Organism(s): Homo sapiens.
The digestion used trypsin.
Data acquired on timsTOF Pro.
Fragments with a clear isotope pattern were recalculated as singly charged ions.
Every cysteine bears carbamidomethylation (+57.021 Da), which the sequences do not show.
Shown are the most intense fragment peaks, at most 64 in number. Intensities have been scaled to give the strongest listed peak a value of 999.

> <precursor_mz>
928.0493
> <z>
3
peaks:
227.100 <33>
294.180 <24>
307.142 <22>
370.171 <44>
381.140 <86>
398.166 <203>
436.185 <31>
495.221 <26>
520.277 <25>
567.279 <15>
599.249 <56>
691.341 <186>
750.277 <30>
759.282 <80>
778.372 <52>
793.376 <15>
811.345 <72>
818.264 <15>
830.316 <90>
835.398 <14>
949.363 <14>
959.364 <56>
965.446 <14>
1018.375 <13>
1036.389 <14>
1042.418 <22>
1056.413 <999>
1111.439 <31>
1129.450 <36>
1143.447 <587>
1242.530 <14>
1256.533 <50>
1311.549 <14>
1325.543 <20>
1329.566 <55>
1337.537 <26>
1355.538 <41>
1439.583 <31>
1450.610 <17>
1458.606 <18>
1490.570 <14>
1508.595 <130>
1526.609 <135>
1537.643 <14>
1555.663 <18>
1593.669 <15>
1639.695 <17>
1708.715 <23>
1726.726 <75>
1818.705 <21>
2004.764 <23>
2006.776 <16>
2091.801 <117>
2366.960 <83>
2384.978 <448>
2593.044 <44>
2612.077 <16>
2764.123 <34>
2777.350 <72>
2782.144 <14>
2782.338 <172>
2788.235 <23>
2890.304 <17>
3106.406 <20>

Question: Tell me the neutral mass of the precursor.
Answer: 2781.126 Da, found by subtracting 1.00728 from the m/z and multiplying the difference by 3.

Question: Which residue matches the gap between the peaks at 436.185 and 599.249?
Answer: A gap of 163.064 fits tyrosine (Y), residue mass 163.063.

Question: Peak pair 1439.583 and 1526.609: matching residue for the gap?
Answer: Difference 87.026, in line with serine (S) (residue mass 87.032).

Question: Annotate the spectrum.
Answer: 1056.413 = y8, 1143.447 = y9, 2384.978 = y21, 398.166 = b4, 691.341 = b7, 1526.609 = b15, 1508.595 = b15-H2O, 2091.801 = y18, 830.316 = y6, 381.140 = b4-NH3, 2366.960 = y21-H2O, 759.282 = y5, 1726.726 = b17, 599.249 = y4, 959.364 = y7, 778.372 = b8, 1256.533 = y10, 370.171 = a4, 2593.044 = y23-H2O, 436.185 = y3, 1439.583 = b14, 750.277 = int. PEACYE, 495.221 = b5, 520.277 = int. PEPPV, 294.180 = int. PPV, 1708.715 = b17-H2O, 2004.764 = y17, 307.142 = y2, 1818.705 = y15, 1325.543 = b13, 1639.695 = b16, 567.279 = int. PPVSGE, 835.398 = b9, 2782.144 = parent

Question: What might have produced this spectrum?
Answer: GNPEPPVSGEMDDNSLSPEACYECK
Chance of being right: 99%

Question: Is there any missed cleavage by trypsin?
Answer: There are none.

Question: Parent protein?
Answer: Fibrillin-1 (FBN1, P35555), residues 2695 to 2719.